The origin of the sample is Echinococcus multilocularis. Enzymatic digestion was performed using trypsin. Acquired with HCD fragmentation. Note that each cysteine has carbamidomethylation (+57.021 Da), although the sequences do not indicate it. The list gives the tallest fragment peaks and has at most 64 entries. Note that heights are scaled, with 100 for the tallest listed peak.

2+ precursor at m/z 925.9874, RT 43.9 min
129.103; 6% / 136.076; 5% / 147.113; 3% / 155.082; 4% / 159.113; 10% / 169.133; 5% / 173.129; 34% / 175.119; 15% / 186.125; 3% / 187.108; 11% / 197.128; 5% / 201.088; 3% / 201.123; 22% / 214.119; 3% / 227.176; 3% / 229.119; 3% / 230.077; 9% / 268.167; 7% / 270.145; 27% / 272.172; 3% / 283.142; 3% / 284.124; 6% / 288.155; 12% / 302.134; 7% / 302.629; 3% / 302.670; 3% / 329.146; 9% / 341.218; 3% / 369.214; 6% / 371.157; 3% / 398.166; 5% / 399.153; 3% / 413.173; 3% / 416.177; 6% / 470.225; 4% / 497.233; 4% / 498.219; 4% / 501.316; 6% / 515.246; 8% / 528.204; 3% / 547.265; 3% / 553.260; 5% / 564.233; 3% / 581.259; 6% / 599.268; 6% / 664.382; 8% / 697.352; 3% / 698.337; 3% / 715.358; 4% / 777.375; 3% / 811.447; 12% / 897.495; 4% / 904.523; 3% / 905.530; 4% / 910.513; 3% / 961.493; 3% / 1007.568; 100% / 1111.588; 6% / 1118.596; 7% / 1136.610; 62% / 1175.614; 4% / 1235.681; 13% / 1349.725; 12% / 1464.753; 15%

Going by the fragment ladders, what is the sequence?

For the precursor at m/z 925.9874 in charge state 2+, the neutral mass is 1849.960 Da.

y series (read from the C-terminus; start 19.018, water plus a proton):
y1 175.119: +156.101 = R
y(n) 501.316: +326.197 = an unresolved gap
y(n) 664.382: +163.066 = Y
y(n) 811.447: +147.065 = F
y(n) 910.513: +99.066 = V
y(n) 1007.568: +97.055 = P
y(n) 1136.610: +129.042 = E
y(n) 1235.681: +99.071 = V
y(n) 1349.725: +114.044 = N
y(n) 1464.753: +115.028 = D
MH+ minus the last y ion: 386.21 = an unresolved gap

The b series goes from the N-terminus, and its starting value is a proton (1.007):
b2 201.123: +200.116 = a gap that fits L/I + S, or T + V (order open)
b3 288.155: +87.032 = S
b(n) 715.358: +427.203 = an unresolved gap

Joining the ladders at b 288.155 and y 1464.753: 99.07 = V

Combined: <gap 200.116>SVDNVEPVFY<gap 326.197>R. These steps give only the mass of each gap.

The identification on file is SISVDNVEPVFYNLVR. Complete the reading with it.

200.116 = SI (calculated 200.116)
326.197 = NLV (calculated 326.195)
Peptide mass: 1849.957 Da (calculated).

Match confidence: 99%
Peak annotations: 175.119 -> y1, 501.316 -> y4, 664.382 -> y5, 811.447 -> y6, 910.513 -> y7, 1007.568 -> y8, 1136.610 -> y9, 1235.681 -> y10, 1349.725 -> y11, 1464.753 -> y12, 201.123 -> b2, 288.155 -> b3, 715.358 -> b7, 1118.596 -> y9-H2O, 270.145 -> b3-H2O, 369.214 -> b4-H2O, 599.268 -> b6-NH3, 697.352 -> b7-H2O, 698.337 -> b7-NH3, 173.129 -> a2, 159.113 -> SV-CO internal, 169.133 -> PV-CO internal, 186.125 -> NV-CO internal, 187.108 -> SV internal, 197.128 -> PV internal, 214.119 -> NV internal, 229.119 -> VE internal, 230.077 -> DN internal, 284.124 -> SVD-H2O internal, 302.134 -> SVD internal, 329.146 -> VDN internal, 416.177 -> SVDN internal, 136.076 -> immonium Y
Probable co-eluting peptide: EAFTDIDVALMVGAM[Oxidation]PR, 2+, precursor 926.45. Ions: 201.088 -> b2, 272.172 -> y2, 547.265 -> y5, 564.233 -> b5, 777.375 -> y7, 961.493 -> y9